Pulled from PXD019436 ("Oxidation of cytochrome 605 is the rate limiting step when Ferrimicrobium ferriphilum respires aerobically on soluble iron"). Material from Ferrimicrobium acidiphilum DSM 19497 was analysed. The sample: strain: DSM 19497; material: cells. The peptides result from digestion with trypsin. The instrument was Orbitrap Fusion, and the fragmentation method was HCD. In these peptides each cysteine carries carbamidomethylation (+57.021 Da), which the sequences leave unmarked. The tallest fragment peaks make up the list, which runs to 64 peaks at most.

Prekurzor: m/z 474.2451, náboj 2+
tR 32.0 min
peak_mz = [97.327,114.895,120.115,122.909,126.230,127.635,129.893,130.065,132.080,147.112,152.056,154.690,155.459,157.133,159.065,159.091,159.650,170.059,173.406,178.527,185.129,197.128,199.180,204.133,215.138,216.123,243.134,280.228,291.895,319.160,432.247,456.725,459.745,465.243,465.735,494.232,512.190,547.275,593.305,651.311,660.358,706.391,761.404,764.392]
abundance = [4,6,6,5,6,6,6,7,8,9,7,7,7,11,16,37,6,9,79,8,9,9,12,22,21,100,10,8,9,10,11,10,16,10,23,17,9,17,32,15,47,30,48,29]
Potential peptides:
1. WTIDIDGK (confidence 0.99)
Modifications: none
Elemental formula: C43H66N10O14
Theoretical neutral mass: 946.4760 Da
Precursor mass error: -0.4 ppm
Matched intensity: 30%
Backbone bonds with an ion: 7 of 7
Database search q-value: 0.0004
Organism: Ferrimicrobium acidiphilum
Cleavage: one end was not made by the enzyme
Fragment assignments: y7 at 761.404 | y6 at 660.358 | imm. W at 159.091 | precursor-NH3 2+ at 465.735 | y2 at 204.133 | y5 at 547.275 | y4 at 432.247 | precursor-H2O 2+ at 465.243 | y3 at 319.160 | y1 at 147.112